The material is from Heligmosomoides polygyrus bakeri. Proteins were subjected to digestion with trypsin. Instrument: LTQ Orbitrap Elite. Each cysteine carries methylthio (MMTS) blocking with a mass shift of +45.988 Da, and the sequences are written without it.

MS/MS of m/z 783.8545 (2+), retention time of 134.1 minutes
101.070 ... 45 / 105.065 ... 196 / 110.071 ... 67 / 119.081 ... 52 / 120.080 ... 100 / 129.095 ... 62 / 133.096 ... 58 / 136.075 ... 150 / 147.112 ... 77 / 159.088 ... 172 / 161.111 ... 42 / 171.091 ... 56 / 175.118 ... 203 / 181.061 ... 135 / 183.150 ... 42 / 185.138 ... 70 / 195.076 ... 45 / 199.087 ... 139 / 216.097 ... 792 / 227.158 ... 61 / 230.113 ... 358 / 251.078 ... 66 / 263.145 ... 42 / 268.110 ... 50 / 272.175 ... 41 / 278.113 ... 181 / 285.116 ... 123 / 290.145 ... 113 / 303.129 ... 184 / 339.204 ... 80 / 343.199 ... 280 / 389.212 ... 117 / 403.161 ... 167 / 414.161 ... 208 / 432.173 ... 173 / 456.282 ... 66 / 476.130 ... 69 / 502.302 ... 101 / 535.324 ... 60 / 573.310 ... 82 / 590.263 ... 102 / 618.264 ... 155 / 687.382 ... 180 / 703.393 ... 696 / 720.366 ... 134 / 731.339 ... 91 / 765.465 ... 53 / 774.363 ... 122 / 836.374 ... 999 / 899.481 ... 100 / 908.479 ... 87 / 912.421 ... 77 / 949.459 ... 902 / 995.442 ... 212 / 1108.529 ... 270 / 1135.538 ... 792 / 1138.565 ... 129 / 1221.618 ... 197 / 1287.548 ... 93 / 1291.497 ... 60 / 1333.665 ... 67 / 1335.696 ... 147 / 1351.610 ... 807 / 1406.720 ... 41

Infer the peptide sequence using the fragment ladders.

The uncharged mass of the precursor at m/z 783.8545 (2+) is 1565.694 Da.

y series, C-terminal end first, starting from the mass of water plus a proton (19.018):
y1 175.118: +156.100 = R
y2 290.145: +115.027 = D
y3 389.212: +99.067 = V
y4 502.302: +113.090 = L/I
y6 687.382: +185.080 = maybe A + N, or G + Q; order not shown
y7 836.374: +148.992 = C(+45.99)
y8 949.459: +113.085 = L/I
y9 1135.538: +186.079 = W
y11 1351.610: +216.072 = maybe D + T, or E + S; order not shown
From the end of the y ladder to the whole peptide (MH+): 215.09 = maybe N + T, or Q + S; order not shown

The b-ion series, read from the N-terminus, with a start of 1.007 (one proton):
b2 216.097: +215.090 = maybe N + T, or Q + S; order not shown
b3 303.129: +87.032 = S
b4 432.173: +129.044 = E
b6 731.339: +299.166 = maybe L/I + W; order not shown

That gives <215.090>SEWLC<185.080>LVDR; these steps do not settle the rest. Leu and Ile weigh the same, so both are written L.

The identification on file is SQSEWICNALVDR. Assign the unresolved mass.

SQ weighs 215.091, for the gap of 215.090.
NA weighs 185.080, for the gap of 185.080.
The peptide's calculated mass is 1565.697 Da.

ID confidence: secure, 99%
Annotated peaks: 175.12 is y1, 290.15 is y2, 389.21 is y3, 502.30 is y4, 687.38 is y6, 836.37 is y7, 949.46 is y8, 1135.54 is y9, 1351.61 is y11, 216.10 is b2, 303.13 is b3, 432.17 is b4, 731.34 is b6, 285.12 is b3-H2O, 414.16 is b4-H2O, 403.16 is int. SEW, 101.07 is Q immonium